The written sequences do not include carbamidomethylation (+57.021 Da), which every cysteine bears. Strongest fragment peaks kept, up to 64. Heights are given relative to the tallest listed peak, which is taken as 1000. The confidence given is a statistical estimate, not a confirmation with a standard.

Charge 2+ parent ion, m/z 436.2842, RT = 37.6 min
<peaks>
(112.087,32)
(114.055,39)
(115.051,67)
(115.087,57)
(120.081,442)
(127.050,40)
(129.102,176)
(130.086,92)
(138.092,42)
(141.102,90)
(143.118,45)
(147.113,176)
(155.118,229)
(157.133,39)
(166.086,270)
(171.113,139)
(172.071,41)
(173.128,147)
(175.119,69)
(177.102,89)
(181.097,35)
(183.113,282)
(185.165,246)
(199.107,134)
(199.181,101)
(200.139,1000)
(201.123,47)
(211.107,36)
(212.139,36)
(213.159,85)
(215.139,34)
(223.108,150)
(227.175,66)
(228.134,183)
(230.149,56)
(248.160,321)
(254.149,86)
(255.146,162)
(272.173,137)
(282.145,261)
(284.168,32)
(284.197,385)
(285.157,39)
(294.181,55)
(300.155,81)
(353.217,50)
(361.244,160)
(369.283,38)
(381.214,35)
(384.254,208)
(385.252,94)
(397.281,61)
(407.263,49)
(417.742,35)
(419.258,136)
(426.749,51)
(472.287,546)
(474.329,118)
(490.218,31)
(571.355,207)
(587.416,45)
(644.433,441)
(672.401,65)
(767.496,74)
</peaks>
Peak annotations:
y1-H2O 129.102
y1-NH3 130.086
y1 147.113
a2 200.139
b2-NH3 211.107
b2 228.134
y2-H2O 230.149
y2 248.160
internal LGI 284.197
b3 285.157
y3 361.244
b4-NH3 381.214
internal LGIL 397.281
y4 474.329
y5 587.416
y6 644.433
Leading candidate: NLGILITK [0.99]
Monoisotopic mass: 870.5539 Da
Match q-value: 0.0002
Specificity: one end was not made by the enzyme
Residues the ladder does not order: N1-L2

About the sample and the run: Proteins were cut into peptides with trypsin. Fragmentation was carried out by HCD, with Q Exactive HF as the instrument.